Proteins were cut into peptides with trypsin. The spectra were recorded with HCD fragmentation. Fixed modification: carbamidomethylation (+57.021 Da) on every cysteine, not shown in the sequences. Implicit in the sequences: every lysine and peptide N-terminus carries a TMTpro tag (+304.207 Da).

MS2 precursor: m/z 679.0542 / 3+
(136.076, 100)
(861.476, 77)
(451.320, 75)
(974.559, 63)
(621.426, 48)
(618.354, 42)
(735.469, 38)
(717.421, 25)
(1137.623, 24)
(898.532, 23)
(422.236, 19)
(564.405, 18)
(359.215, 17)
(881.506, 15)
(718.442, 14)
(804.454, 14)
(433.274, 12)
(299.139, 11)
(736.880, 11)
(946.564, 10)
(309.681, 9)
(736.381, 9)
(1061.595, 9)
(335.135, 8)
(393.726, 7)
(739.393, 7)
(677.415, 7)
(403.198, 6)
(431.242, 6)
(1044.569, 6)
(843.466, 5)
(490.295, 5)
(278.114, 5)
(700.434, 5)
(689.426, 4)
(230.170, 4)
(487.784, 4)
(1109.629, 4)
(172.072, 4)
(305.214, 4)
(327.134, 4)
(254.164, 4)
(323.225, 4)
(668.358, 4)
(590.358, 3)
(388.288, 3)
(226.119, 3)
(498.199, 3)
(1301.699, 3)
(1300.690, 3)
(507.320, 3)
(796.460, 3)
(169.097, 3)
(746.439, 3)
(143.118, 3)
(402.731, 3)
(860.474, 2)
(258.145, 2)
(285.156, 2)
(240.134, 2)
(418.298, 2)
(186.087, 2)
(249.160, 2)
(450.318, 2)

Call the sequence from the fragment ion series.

With m/z 679.0542 and charge 3+, the precursor has a neutral mass of 2034.141 Da.

y series, read from the C-terminus, starting from water plus a proton (19.018):
y1 451.320: +432.302 = K(+304.21)
y2 564.405: +113.085 = L/I
y3 621.426: +57.021 = G
y4 735.469: +114.043 = N
y5 898.532: +163.063 = Y
y6 1061.595: +163.063 = Y
MH+ - last y ion: 973.55 = a gap, left open

b series | from N-terminus | start H+ (1.007):
b1 433.274: +432.267 = Q with the terminal +304.21
b2 490.295: +57.021 = G
b3 618.354: +128.059 = Q
b4 717.421: +99.067 = V
b5 804.454: +87.033 = S
b6 861.476: +57.022 = G
b7 974.559: +113.083 = L/I
b8 1137.623: +163.064 = Y
b9 1300.690: +163.067 = Y

Peptide match QGQVSGLYYNGLK; calc. mass 2034.140 Da. Telling L from I takes more than these masses.

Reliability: very strong, 99%
Matched peaks: 451.320 y1+ +K | 564.405 y2+ +L | 621.426 y3+ +G | 735.469 y4+ +N | 898.532 y5+ +Y | 1061.595 y6+ +Y | 433.274 b1+ +Q | 490.295 b2+ +G | 618.354 b3+ +Q | 717.421 b4+ +V | 804.454 b5+ +S | 861.476 b6+ +G | 974.559 b7+ +L | 1137.623 b8+ +Y | 1300.690 b9+ +Y | 718.442 y4-NH3+ | 881.506 y5-NH3+ | 1044.569 y6-NH3+ | 1301.699 y9-NH3+ | 843.466 b6-H2O+ | 590.358 a3+ | 689.426 a4+ | 946.564 a7+ | 1109.629 a8+ | 172.072 int(NG) | 186.087 int(GQ) | 240.134 int(SGL-H2O) | 258.145 int(SGL) | 278.114 int(YN) | 285.156 int(GQV) | 299.139 int(YY-CO) | 327.134 int(YY) | 335.135 int(YNG) | 498.199 int(YYNG) | 136.076 imm Y | 305.214 whole tag